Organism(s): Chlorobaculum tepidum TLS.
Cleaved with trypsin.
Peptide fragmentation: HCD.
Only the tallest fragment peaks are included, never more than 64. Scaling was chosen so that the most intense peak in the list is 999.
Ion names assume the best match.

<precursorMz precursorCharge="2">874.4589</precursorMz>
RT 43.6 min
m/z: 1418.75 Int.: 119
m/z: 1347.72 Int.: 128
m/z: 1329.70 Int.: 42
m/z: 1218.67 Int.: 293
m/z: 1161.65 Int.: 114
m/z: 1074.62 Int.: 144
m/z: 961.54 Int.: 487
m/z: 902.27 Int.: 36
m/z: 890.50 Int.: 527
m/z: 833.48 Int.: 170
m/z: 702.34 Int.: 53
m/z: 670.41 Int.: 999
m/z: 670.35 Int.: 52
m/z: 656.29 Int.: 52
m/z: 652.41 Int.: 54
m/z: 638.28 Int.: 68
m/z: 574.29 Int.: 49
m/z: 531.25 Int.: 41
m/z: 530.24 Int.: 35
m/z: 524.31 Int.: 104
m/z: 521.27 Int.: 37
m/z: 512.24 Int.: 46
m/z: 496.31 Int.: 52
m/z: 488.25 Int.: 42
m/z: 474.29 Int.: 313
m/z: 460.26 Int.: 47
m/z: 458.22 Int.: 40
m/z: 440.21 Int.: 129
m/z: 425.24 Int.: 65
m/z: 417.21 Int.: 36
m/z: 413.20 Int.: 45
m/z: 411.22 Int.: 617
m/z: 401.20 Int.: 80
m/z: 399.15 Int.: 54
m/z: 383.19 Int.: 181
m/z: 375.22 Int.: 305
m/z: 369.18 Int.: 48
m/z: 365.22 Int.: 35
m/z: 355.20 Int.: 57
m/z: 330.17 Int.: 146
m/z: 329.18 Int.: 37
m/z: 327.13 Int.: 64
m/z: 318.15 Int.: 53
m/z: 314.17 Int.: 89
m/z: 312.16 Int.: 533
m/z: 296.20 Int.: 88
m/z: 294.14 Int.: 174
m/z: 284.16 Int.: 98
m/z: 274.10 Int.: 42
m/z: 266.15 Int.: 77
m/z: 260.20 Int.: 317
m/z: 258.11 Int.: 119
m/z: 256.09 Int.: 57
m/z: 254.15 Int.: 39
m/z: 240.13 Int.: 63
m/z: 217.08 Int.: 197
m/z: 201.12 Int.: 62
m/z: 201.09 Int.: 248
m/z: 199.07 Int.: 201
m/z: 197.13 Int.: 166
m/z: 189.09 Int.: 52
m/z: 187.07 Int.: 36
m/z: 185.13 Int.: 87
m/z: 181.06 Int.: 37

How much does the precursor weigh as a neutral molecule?
Evaluating 2 × (m/z − 1.00728) gives 1746.903 Da.

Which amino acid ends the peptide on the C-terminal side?
K, that is, lysine.

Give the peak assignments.
185.13 [int. IA]; 187.07 [int. EG]; 189.09 [a2]; 197.13 [int. PV]; 199.07 [b2-H2O]; 201.09 [int. AE]; 201.12 [int. SI]; 217.08 [b2]; 256.09 [int. EGS-H2O]; 258.11 [int. AEG]; 260.20 [y2]; 274.10 [int. EGS]; 296.20 [int. PVV]; 312.16 [b3-H2O]; 314.17 [int. IAE]; 318.15 [int. GYP]; 329.18 [int. GSLA]; 330.17 [b3]; 375.22 [y3]; 383.19 [b4-H2O]; 401.20 [b4]; 411.22 [int. PVVD]; 417.21 [int. GYPV]; 474.29 [y4]; 512.24 [b5-H2O]; 524.31 [int. PVVDL]; 530.24 [b5]; 652.41 [y6-H2O]; 656.29 [b7-H2O]; 670.41 [y6]; 833.48 [y7]; 890.50 [y8]; 961.54 [y9]; 1074.62 [y10]; 1161.65 [y11]; 1218.67 [y12]; 1329.70 [y13-H2O]; 1347.72 [y13]; 1418.75 [y14]

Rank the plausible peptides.
ESIAEGSLAGYPVVDLK - confident

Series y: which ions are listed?
y2, y3, y4, y6, y7, y8, y9, y10, y11, y12, y13 and y14.

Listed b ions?
b2, b3, b4 and b5.

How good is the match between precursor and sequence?
The calculated value is m/z 874.4593, and the resulting error is -0.4 ppm.